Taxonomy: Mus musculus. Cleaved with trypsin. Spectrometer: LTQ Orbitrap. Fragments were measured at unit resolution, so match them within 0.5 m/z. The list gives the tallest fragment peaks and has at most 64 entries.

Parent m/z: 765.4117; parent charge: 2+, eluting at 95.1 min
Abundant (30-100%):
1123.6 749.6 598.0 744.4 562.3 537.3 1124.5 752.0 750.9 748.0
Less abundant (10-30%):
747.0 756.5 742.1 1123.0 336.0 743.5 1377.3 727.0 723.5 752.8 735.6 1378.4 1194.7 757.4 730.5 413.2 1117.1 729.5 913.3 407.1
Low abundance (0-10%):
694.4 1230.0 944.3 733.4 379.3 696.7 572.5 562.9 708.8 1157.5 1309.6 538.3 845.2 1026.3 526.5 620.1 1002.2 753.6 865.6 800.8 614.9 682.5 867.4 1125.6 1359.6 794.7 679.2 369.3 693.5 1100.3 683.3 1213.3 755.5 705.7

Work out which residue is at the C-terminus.
K = lysine.

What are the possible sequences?
* GYDAPLC[+57.0215]NLILFK[+6.0201] (99%)

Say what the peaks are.
  413.2 y3
  526.5 y4
  913.3 y7
  1123.6 y9
  562.3 y9^2
  1194.7 y10
  598.0 y10^2
  1309.6 y11
  336.0 b3
  407.1 b4
  1359.6 b12-18
  379.3 a4
  756.5 p-18^2
  1124.5 y9 M+1

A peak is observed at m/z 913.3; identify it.
What appears at m/z 913.3 is y7, namely the last 7 residues (CNLILFK), charge 1+.

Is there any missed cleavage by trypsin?
None present.

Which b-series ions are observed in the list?
b3 and b4.

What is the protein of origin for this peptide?
Long-chain-fatty-acid--CoA ligase 4 (Acsl4, Q9QUJ7), residues 414 to 426.